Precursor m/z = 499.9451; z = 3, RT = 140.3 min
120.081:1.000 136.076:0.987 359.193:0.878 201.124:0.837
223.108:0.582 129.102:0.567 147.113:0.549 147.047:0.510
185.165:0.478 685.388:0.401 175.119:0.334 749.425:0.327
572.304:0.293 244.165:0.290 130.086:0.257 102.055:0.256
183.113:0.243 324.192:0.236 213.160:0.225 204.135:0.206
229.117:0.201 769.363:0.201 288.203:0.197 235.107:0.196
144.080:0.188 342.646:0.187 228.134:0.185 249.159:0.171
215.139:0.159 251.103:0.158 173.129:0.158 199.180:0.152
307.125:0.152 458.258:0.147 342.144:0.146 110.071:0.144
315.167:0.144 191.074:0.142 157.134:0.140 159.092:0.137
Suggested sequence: EVLASEAILNVPDK
Confidence: fairly confident
Mods: none | Mass error: +3.2 ppm | Share of listed intensity explained: 36% | Bonds covered: 6 of 13 | Source protein: CWF19-like protein 1 (CWF19L1, Q69YN2) | Species: Homo sapiens | Precursor neutral mass: 1496.813 Da | Order not shown by the fragments: E1-V2, L3-I8, P12-D13
Annotation: a1 102.055, y1-H2O 129.102, y1-NH3 130.086, y1 147.113, a2 201.124, b2 229.117, b3-H2O 324.192, y3 359.193, y4 458.258, y5 572.304, y6 685.388

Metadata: The biological material was derived from Homo sapiens. Recorded for this sample: material: colorectal tissue, microdissected cells (FFPE); clinical group: cancer. Proteolytic enzyme: trypsin. Note that fragmentation was by HCD.